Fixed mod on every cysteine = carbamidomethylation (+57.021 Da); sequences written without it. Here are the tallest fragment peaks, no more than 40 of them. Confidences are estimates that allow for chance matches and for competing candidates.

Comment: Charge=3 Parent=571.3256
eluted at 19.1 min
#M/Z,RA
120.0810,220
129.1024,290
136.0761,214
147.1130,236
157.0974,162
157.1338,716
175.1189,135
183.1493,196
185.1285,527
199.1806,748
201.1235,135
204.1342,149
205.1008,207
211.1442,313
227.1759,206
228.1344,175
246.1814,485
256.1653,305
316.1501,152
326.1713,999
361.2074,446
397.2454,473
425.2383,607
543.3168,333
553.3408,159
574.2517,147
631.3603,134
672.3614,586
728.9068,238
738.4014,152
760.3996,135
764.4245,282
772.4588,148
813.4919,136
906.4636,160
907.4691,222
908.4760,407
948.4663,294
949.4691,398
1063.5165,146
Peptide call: ALALGANDTLTKPEIGK
Assignment confidence: 90%
Modified residues: none
Chemical formula: C75H130N20O25
Calculated mass: 1710.9516 Da
Precursor mass error: +2.0 ppm
Explained intensity: 31%
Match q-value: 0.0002
Protein: Chemotaxis protein CheV (VC_1602, Q9KRN4)
Residues: 300-316
Organism: Vibrio cholerae
Precursor neutral mass: 1710.955 Da
Assignments: 147.11 y1, 204.13 y2, 543.32 y5, 772.46 y7, 672.36 y13^2+, 728.91 y14^2+, 764.42 y15^2+, 185.13 b2, 256.17 b3, 129.10 y1-18, 157.13 a2

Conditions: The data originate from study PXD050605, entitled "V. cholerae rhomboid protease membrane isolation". The origin of the sample is Vibrio cholerae O1 biovar El Tor str. N16961. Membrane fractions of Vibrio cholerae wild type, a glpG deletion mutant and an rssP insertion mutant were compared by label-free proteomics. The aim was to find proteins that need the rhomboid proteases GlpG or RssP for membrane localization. Sample details: strain: N16961; material: membrane fraction; fraction: gel band 10. Proteins were digested with trypsin. Instrument: Orbitrap Fusion Lumos.